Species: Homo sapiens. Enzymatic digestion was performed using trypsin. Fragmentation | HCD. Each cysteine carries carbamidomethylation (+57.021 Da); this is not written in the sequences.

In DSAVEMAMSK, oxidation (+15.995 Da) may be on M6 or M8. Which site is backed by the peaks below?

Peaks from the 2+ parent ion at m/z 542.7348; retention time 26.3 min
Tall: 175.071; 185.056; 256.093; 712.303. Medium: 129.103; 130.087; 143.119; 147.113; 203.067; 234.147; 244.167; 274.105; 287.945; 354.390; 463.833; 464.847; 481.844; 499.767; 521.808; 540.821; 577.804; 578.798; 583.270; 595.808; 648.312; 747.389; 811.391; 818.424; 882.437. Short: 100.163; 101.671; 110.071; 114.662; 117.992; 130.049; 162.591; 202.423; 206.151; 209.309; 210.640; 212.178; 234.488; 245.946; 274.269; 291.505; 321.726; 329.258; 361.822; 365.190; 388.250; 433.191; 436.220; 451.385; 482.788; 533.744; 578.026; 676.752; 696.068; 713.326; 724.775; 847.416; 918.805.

The site is M6: DSAVEM[Oxidation]AMSK. A modification at M6 accounts for y3 at 365.190 and y4 at 436.220, whereas one at M8 does not.

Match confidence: very strong, 98%
Peak assignments: 129.103 -> y1-H2O, 130.087 -> y1-NH3, 147.113 -> y1, 175.071 -> a2, 185.056 -> b2-H2O, 203.067 -> b2, 234.147 -> y2, 256.093 -> b3-H2O, 274.105 -> b3, 365.190 -> y3, 433.191 -> y8-NH3^2, 436.220 -> y4, 712.303 -> y6